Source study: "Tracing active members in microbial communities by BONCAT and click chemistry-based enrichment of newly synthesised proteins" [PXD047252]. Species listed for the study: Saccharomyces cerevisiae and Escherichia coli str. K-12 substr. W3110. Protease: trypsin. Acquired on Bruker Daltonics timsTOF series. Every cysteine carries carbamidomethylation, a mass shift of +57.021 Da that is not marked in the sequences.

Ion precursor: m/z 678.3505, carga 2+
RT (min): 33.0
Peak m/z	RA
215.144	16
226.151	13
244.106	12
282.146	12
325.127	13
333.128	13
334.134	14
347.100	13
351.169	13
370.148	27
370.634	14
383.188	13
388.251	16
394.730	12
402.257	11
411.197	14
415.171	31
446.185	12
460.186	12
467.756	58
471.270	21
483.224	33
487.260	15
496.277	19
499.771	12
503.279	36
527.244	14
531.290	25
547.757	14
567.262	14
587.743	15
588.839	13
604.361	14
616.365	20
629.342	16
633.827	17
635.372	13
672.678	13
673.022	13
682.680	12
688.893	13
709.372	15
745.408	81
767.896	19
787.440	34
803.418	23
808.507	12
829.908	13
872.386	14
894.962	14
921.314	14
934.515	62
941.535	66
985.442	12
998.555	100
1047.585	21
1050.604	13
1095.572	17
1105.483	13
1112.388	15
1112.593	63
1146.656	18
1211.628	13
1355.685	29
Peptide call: GWNGPVEIDQIK
Confidence in the match: almost certain, 99%
Close rivals: none
Calculated mass: 1354.6881 Da
Error: -1.2 ppm
Intensity explained: 36%
Bond coverage: 7 of 11
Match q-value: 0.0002
Protein: Uracil phosphoribosyltransferase (upp, P0A8F2)
Protein positions: 56-67
Observed mass: 1354.686 Da
Specificity: one end was not made by the enzyme
Fragment annotation: 998.555 (y9); 745.408 (y6); 941.535 (y8); 1112.593 (y10); 503.279 (y4); 415.171 (b4); 1355.685 (parent); 471.270 (y8(2+)); 616.365 (y5); 1095.572 (y10-17); 388.251 (y3); 244.106 (b2); 499.771 (y9(2+))